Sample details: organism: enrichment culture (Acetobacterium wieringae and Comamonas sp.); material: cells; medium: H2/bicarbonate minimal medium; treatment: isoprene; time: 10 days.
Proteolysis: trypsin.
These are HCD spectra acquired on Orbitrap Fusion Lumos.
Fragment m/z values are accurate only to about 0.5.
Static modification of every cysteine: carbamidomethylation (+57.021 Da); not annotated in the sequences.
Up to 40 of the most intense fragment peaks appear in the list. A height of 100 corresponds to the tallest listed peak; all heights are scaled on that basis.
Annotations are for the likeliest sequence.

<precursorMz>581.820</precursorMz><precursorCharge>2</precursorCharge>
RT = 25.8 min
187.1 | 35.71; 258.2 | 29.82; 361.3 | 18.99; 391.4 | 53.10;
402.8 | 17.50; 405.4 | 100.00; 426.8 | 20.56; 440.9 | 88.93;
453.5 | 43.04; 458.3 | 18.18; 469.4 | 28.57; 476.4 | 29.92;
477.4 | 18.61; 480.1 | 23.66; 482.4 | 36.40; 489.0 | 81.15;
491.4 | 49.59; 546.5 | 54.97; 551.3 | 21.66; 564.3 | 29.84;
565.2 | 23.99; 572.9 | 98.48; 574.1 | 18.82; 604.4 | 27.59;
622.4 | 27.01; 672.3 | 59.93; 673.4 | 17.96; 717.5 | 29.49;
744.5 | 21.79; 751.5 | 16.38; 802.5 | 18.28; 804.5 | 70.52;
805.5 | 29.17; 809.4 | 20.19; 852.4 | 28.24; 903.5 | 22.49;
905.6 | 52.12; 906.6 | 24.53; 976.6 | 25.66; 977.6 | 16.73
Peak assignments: 361.3 y3 +TIK, 476.4 y4 +D, 604.4 y5 +K, 717.5 y6 +L, 804.5 y7 +S, 402.8 y7²⁺, 905.6 y8 +T, 453.5 y8²⁺, 976.6 y9 +A, 489.0 y9²⁺, 546.5 y10²⁺ +D, 187.1 b2 +AD, 258.2 b3 +A, 802.5 b8, 903.5 b9 +T, 458.3 y4-H2O, 572.9 parent-H2O²⁺, 805.5 y7+i, 906.6 y8+i, 977.6 y9+i
Peptide: ADATSLKDTIK
Certainty: secure
Molecular formula: C49H87N13O19 | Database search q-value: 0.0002 | Measured neutral mass: 1161.625 Da